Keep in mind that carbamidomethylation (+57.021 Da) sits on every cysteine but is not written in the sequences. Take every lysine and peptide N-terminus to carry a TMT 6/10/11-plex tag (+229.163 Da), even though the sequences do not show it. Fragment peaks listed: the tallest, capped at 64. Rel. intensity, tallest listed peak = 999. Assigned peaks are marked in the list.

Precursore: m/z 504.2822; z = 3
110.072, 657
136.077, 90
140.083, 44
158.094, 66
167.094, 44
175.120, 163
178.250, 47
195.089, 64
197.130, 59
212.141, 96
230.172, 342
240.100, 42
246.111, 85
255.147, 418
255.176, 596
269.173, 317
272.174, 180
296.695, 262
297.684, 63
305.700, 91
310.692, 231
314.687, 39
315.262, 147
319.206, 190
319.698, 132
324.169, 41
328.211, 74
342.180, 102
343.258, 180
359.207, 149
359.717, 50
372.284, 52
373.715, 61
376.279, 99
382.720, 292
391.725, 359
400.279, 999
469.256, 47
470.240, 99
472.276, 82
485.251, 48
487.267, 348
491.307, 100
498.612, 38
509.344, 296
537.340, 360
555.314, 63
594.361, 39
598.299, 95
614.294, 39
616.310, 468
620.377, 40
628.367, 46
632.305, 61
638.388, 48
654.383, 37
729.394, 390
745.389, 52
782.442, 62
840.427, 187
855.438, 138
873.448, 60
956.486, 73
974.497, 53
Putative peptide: not identified

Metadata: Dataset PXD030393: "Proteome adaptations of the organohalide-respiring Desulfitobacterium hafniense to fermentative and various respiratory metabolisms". The sample originates from Desulfitobacterium hafniense DCB-2. The sample: strain: DCB-2; material: cells; extract: OFF-Gel peptide fraction; fraction: 09. The proteins had been digested by trypsin. Spectra were acquired by HCD fragmentation; the instrument was Orbitrap Fusion Lumos.